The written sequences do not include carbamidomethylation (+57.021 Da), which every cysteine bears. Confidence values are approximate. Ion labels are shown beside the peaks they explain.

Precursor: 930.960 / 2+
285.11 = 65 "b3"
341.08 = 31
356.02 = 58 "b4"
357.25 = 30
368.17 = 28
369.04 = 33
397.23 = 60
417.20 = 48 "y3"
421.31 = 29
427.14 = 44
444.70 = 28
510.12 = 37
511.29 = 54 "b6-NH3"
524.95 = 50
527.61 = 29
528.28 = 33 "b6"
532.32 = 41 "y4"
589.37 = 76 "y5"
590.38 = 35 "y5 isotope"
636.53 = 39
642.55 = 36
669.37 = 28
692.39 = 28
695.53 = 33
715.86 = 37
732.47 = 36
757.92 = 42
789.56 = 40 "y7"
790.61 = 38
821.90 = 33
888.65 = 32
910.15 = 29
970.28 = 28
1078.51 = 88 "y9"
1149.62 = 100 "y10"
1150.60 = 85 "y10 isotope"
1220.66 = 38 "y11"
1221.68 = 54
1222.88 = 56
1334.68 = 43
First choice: AVNATALAACETVGDIER
Match confidence: very strong
Other contenders: none
Calculated mass: 1859.9047 Da
Matched intensity: 43%
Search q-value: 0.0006
Protein match: Acyl carrier protein (BK022_02420, A0A1S1P4T9)
Order taken from the database: A1-N3, T5-A6, C10-E11, T12-V13, I16-R18

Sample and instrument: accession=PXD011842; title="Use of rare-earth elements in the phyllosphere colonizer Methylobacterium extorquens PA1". Source species: Methylorubrum extorquens PA1. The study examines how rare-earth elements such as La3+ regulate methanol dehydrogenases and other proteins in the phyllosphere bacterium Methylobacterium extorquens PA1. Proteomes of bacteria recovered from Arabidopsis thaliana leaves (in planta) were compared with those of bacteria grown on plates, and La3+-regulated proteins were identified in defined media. Sample details: strain: PA1; material: bacterial cells. Proteolysis was carried out with trypsin. For these measurements the instrument was Orbitrap Fusion and fragmentation was done by HCD. Fragment m/z values are accurate only to about 0.5.